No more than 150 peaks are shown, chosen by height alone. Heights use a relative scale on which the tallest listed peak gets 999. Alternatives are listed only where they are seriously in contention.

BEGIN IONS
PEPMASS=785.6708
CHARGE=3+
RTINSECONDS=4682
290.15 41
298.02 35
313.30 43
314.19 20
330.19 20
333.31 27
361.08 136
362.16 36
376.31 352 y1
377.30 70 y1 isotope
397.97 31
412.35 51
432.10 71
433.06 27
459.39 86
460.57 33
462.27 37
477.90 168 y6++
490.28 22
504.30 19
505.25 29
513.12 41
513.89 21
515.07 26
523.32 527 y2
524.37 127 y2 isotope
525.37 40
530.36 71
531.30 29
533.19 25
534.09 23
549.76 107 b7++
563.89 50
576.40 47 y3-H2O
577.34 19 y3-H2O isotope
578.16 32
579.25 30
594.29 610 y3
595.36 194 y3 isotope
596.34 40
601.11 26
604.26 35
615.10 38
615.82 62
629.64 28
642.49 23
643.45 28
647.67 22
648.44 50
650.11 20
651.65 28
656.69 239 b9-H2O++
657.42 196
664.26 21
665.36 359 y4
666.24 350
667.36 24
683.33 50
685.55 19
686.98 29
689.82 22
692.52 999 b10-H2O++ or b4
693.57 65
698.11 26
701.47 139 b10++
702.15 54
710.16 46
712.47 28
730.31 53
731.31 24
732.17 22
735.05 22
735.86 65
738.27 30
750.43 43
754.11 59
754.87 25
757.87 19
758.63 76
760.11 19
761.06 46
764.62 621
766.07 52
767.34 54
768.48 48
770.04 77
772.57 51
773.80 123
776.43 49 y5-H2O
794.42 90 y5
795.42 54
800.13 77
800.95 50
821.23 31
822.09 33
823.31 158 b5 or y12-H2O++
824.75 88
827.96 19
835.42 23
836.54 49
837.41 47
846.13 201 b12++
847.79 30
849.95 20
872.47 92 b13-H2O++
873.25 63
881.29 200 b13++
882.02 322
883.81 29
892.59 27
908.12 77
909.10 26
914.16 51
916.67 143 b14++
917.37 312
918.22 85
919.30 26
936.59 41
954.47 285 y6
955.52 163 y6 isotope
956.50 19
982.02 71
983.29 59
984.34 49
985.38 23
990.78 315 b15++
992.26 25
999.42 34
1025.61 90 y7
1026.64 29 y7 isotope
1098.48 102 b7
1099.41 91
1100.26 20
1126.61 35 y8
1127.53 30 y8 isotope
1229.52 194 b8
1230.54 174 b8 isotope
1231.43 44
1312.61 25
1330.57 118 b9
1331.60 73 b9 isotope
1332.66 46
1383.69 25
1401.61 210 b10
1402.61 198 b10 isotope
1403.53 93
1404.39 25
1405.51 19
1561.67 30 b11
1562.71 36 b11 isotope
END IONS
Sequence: (+229.16)-STC(+57.02)NMC(+57.02)DMTAC(+57.02)EAAM(+15.99)K(+229.16)
Est. probability: 0.99
Other candidates: n/a
Molecular formula: C85[13C]8H157N23[15N]2O33S6
Error: -0.1 ppm
Intensity explained: 53%
Bonds covered: 9 of 15
Source protein: Tenascin (PAPYR_951, A0ABQ8UT77)
Species: Paratrimastix pyriformis
Neutral mass: 2353.991 Da
Order taken from the database: S1-D7

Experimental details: Species: Paratrimastix pyriformis. Conditions of this sample: material: cells; tmt channels: differential centrifugation subcellular fractions (LOPIT). Proteins were proteolysed with trypsin. Instrument = Orbitrap Fusion; fragmentation = CID. Fragment masses are of low resolution, good to about 0.5 m/z.